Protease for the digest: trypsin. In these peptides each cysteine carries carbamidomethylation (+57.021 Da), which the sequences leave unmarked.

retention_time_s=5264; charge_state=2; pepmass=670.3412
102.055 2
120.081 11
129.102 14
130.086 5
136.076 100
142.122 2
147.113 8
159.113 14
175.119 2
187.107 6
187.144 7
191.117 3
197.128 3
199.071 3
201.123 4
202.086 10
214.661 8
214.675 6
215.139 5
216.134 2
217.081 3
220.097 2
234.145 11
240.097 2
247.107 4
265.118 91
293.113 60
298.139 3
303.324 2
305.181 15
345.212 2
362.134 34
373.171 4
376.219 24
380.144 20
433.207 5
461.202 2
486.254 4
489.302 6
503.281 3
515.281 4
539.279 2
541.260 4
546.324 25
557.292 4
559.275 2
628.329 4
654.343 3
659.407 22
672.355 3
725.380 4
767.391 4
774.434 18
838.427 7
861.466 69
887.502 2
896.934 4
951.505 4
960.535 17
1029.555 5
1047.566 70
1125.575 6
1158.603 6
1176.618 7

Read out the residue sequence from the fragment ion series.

The precursor is at m/z 670.3412, its charge is 2+, and its neutral mass is 1338.668 Da.

Take water plus a proton (19.018) as the start and read the y series from the C-terminus:
y1 147.113: +128.095 = K
y2 234.145: +87.032 = S
y3 305.181: +71.036 = A
y4 376.219: +71.038 = A
y5 489.302: +113.083 = L/I
y6 546.324: +57.022 = G
y7 659.407: +113.083 = L/I
y8 774.434: +115.027 = D
y9 861.466: +87.032 = S
y10 960.535: +99.069 = V
y11 1047.566: +87.031 = S
y12 1176.618: +129.052 = E
Going from the last y ion to the whole peptide (MH+): 163.06 = Y

b-ion series, N-terminus onward, starting at 1.007 (a proton):
b2 293.113: +292.106 = tentatively E + Y, order unknown
b3 380.144: +87.031 = S

We match the spectrum to YESVSDLGLAASK, calculated mass 1338.667 Da. Caveat: nothing in these steps tells L from I.

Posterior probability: 0.99
Explained peaks: E immonium at 102.06; y(1)-H2O at 129.10; y(1)-NH3 at 130.09; Y immonium at 136.08; y(1) at 147.11; internal-SV-CO at 159.11; internal-SV at 187.11; internal-ES-H2O at 199.07; y(2)-H2O at 216.13; internal-ES at 217.08; y(2) at 234.15; a(2) at 265.12; b(2) at 293.11; y(3) at 305.18; b(3)-H2O at 362.13; internal-SDLG at 373.17; y(4) at 376.22; b(3) at 380.14; b(4)-H2O at 461.20; y(5) at 489.30; y(11)-H2O++ at 515.28; y(6) at 546.32; y(7) at 659.41; y(8) at 774.43; y(9) at 861.47; y(10) at 960.54; y(11)-H2O at 1029.56; y(11) at 1047.57; y(12)-H2O at 1158.60; y(12) at 1176.62